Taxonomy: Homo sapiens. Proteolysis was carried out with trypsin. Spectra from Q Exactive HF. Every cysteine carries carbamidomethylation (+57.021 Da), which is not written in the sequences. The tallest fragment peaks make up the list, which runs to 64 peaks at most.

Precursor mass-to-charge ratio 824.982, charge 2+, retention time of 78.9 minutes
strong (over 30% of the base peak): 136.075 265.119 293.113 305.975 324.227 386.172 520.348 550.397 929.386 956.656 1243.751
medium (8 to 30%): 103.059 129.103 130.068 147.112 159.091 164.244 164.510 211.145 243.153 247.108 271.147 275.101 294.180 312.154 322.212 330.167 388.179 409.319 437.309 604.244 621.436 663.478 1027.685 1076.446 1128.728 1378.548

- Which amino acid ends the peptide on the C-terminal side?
  Lysine, written K.

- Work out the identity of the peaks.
  * 129.103 = y_1-H2O
* 136.075 = imm Y
* 147.112 = y_1
* 211.145 = int. PI
* 265.119 = a_2
* 275.101 = b_2-H2O
* 293.113 = b_2
* 294.180 = y_2
* 312.154 = int. LDT-H2O
* 324.227 = int. PIL
* 330.167 = int. LDT
* 437.309 = int. PILI
* 520.348 = y_4
* 550.397 = int. PILIL
* 663.478 = int. PILILI
* 956.656 = y_8
* 1027.685 = y_9
* 1128.728 = y_10
* 1243.751 = y_11

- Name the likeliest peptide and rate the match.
  EYLDTAPILILIFK (confident, 99%)

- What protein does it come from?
  Iodotyrosine deiodinase 1 (IYD, Q6PHW0), residues 183 to 196.